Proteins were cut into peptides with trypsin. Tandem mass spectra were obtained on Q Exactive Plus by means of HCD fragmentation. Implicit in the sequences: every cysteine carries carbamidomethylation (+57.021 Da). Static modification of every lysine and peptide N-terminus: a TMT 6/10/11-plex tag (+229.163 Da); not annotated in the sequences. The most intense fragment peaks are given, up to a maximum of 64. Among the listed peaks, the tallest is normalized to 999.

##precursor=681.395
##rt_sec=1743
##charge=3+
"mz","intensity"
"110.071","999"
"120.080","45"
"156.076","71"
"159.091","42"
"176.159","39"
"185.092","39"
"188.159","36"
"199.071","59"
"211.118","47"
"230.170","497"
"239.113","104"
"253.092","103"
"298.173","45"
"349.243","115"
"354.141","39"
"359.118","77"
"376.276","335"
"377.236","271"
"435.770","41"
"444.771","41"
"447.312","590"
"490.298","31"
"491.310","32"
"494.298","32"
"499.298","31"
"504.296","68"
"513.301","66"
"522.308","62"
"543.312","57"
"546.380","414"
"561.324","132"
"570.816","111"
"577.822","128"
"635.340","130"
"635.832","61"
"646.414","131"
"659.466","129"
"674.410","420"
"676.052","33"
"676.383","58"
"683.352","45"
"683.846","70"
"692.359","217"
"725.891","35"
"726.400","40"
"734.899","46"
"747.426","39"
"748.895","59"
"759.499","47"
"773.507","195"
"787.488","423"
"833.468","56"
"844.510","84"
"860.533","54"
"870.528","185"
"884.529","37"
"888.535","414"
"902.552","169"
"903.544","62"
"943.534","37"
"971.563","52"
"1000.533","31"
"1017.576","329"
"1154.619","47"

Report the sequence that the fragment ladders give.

Given a precursor m/z of 681.395 and a charge of 3+, the neutral mass equals 2041.163 Da.

Starting from water plus a proton (19.018), the y series reads from the C-terminus:
y1 376.276: +357.258 = K(+229.16)
y2 447.312: +71.036 = A
y3 546.380: +99.068 = V
y4 659.466: +113.086 = L/I
y5 773.507: +114.041 = N
y6 902.552: +129.045 = E
y7 1017.576: +115.024 = perhaps D
y8 1154.619: +137.043 = H
Gap between the last y ion and the whole peptide (MH+): 887.55 = an open gap

b ions read from the N-terminal end; the starting point is a proton (1.007):
b1 377.236: +376.229 = F with the terminal +229.16
b3 561.324: +184.088 = a gap that could be P + S
b4 674.410: +113.086 = L/I
b5 787.488: +113.078 = L/I
b6 888.535: +101.047 = T

So far the sequence reads F[gap 184.088]LLTH[gap 115.024]ENLVAK, with masses in place of the unread parts. Leu and Ile weigh the same, so both are written L.

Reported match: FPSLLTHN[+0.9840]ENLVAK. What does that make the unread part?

PS weighs 184.085, for the gap of 184.088.
N[+0.9840] weighs 115.027, for the gap of 115.024.
Whole peptide: calculated 2041.161 Da, measured 2041.163.

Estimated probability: 0.99
Fragment assignments: 376.28: y1, 447.31: y2, 546.38: y3, 659.47: y4, 773.51: y5, 902.55: y6, 1017.58: y7, 1154.62: y8, 577.82: y8^2+, 833.47: y13^2+, 377.24: b1, 561.32: b3, 674.41: b4, 787.49: b5, 888.54: b6, 513.30: b7^2+, 570.82: b8^2+, 635.34: b9^2+, 692.36: b10^2+, 748.90: b11^2+, 884.53: y6-18, 676.38: y10-17^2+, 543.31: b3-18, 870.53: b6-18, 504.30: b7-18^2+, 683.35: b10-18^2+, 683.85: b10-17^2+, 349.24: a1, 646.41: a4, 759.50: a5, 185.09: int. PS, 211.12: int. TH-28, 239.11: int. TH, 253.09: int. HN[+0.9840], 298.17: int. PSL, 354.14: int. THN[+0.9840], 359.12: int. N[+0.9840]EN, 110.07: imm H, 120.08: imm F, 230.17: cleaved tag